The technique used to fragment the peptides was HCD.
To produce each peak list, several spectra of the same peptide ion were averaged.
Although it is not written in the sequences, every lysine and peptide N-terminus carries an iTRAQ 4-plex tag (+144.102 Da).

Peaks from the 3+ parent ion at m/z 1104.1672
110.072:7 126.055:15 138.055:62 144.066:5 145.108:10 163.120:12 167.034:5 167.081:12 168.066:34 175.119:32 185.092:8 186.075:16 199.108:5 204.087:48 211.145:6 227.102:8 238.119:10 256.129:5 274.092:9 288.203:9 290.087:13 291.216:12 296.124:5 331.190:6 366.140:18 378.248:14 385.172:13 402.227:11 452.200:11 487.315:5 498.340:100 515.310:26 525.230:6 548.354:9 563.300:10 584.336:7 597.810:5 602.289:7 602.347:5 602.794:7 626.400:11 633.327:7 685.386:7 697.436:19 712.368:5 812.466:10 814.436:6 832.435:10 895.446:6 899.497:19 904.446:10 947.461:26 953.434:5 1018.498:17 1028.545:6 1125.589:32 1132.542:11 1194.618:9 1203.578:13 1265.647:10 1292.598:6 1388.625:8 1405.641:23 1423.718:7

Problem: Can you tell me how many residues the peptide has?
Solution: 30 amino acid residues.

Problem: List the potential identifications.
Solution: WALSTEDANASDPSAEGTAS[Phospho]PESDAQPLIR
Probability correct: 99%

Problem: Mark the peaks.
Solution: 175.119 y1; 288.203 y2; 498.340 y4; 626.400 y5; 697.436 y6; 812.466 y7; 899.497 y8; 1028.545 y9; 1125.589 y10; 563.300 y10^2+; 1292.598 y11; 953.434 y18^2+; 331.190 b1; 402.227 b2; 515.310 b3; 602.347 b4; 832.435 b6; 947.461 b7; 1018.498 b8; 1132.542 b9; 1203.578 b10; 1405.641 b12; 1194.618 y11-H3PO4; 597.810 y11-H3PO4^2+; 1265.647 y12-H3PO4; 633.327 y12-H3PO4^2+; 1423.718 y14-H3PO4; 712.368 y14-H3PO4^2+; 904.446 y18-H3PO4^2+; 584.336 b4-H2O; 685.386 b5-H2O; 487.315 a3; 167.081 internal-PS-H2O; 185.092 internal-PS; 199.108 internal-PE-CO; 211.145 internal-PL; 227.102 internal-PE; 238.119 internal-PSA-H2O; 256.129 internal-PSA; 385.172 internal-PSAE; 145.108 intact tag

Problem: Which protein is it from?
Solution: Cytospin-B (Specc1, Q5SXY1), residues 197 to 226.

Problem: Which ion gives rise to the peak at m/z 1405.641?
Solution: Ion b12 is the peak at m/z 1405.641: the first 12 residues (WALSTEDANASD), charge 1+.

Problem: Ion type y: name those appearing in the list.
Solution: y1, y2, y4, y5, y6, y7, y8, y9, y10, y11 and y18.

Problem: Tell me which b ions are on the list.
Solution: b1, b2, b3, b4, b6, b7, b8, b9, b10 and b12.